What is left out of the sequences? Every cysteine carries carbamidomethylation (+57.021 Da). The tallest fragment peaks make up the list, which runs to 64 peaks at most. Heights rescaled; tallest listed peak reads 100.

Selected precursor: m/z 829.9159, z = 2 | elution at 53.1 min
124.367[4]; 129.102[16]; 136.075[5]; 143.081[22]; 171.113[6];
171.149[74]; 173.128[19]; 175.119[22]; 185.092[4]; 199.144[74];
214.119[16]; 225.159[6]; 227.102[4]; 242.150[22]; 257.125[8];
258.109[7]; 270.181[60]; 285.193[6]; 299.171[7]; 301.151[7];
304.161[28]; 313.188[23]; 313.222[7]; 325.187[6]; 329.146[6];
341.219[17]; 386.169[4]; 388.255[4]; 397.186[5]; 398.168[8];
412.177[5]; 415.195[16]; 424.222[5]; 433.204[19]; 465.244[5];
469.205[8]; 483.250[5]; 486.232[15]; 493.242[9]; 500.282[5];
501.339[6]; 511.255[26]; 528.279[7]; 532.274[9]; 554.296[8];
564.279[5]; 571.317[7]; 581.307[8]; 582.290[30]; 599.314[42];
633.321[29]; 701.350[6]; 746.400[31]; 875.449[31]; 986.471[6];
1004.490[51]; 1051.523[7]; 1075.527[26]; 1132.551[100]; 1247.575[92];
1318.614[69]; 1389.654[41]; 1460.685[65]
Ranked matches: {"VVAAADGAEELTVEER": "99%"}
Modified residues: none; Calculated monoisotopic mass: 1657.8159 Da; Error: +0.8 ppm; Explained intensity: 75%; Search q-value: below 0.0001
Assignments: 143.081 internal AA, 171.113 internal VA, 171.149 a2, 175.119 y1, 199.144 b2, 214.119 internal AAA, 242.150 internal VAA, 258.109 internal AAD, 270.181 b3, 304.161 y2, 313.188 internal VAAA, 313.222 a4, 329.146 internal AAAD, 341.219 b4, 415.195 y3-H2O, 433.204 y3, 532.274 y4, 633.321 y5, 746.400 y6, 875.449 y7, 986.471 y8-H2O, 1004.490 y8, 1075.527 y9, 1132.551 y10, 1247.575 y11, 1318.614 y12, 1389.654 y13, 1460.685 y14

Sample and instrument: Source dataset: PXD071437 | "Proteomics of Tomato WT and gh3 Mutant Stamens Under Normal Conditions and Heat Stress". The origin of the sample is Solanum lycopersicum. Recorded for this sample: strain: Micro-Tom; material: stamens from 10 mm floral buds. Enzyme used for proteolysis: trypsin. Acquisition instrument: Q Exactive.